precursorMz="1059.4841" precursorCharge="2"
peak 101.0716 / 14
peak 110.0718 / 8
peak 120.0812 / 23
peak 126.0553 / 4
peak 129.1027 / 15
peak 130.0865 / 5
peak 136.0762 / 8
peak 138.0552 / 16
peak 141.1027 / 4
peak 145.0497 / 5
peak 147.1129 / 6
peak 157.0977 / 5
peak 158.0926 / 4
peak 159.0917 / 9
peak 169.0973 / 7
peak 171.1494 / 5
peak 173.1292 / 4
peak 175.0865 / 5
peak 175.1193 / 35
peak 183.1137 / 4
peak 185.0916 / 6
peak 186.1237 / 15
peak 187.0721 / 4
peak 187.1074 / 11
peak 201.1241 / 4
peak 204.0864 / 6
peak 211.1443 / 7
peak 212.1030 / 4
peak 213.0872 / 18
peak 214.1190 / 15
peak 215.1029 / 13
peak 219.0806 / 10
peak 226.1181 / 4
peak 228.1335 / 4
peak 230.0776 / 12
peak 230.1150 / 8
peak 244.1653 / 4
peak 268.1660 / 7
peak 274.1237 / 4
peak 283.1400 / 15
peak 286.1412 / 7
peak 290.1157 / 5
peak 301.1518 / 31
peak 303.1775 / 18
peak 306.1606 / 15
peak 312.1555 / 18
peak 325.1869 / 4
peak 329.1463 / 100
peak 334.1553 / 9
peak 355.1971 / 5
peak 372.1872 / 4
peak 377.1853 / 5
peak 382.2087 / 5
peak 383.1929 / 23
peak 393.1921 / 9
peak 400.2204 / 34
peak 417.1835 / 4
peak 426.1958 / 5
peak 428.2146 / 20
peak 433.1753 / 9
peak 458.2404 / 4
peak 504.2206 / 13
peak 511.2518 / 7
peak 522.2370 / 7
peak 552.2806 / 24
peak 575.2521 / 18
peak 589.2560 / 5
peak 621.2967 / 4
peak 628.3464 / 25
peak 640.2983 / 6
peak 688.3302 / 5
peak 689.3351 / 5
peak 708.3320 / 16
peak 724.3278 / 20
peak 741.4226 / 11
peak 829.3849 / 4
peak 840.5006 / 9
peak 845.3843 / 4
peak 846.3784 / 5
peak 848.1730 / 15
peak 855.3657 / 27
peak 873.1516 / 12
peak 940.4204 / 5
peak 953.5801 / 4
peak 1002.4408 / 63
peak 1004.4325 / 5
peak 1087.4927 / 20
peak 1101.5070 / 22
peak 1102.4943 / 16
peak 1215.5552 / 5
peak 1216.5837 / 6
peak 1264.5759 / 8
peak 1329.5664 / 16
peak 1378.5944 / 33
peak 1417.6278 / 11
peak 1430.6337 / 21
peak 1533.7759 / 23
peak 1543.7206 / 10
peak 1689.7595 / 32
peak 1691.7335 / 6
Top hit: DVAM[+15.9949]AALTNQFTMSVESMR - 0.99
Chemical formula: C87H144N24O31S3
Monoisotopic mass: 2116.9591 Da
Precursor mass error: -2.6 ppm
Intensity explained: 27%
Measured neutral mass: 2116.954 Da
Stretches of unproven order: D1-V2, T12-M13
Fragment ions: imm. Q (101.0716), imm. F (120.0812), y1-NH3 (158.0926), y1 (175.1193), a2 (187.1074), b2 (215.1029), b3 (286.1412), internal AM[+15.9949]A (290.1157), y2 (306.1606), internal QFT (377.1853), y3 (393.1921), internal ALTN (400.2204), b4 (433.1753), b5 (504.2206), b6-CH4SO (511.2518), y4 (522.2370), b6 (575.2521), y5 (621.2967), b7 (688.3302), y6 (708.3320), y8 (940.4204), y9 (1087.4927), y10 (1215.5552), y11 (1329.5664), y12 (1430.6337), y13 (1543.7206)

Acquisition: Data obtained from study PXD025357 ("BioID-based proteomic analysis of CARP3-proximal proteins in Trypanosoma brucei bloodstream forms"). The biological source of the sample is Trypanosoma brucei. The sample was digested using trypsin. The experiment used Q Exactive as its mass spectrometer. Fragment peaks have been charge-reduced to 1+ wherever their charge could be determined.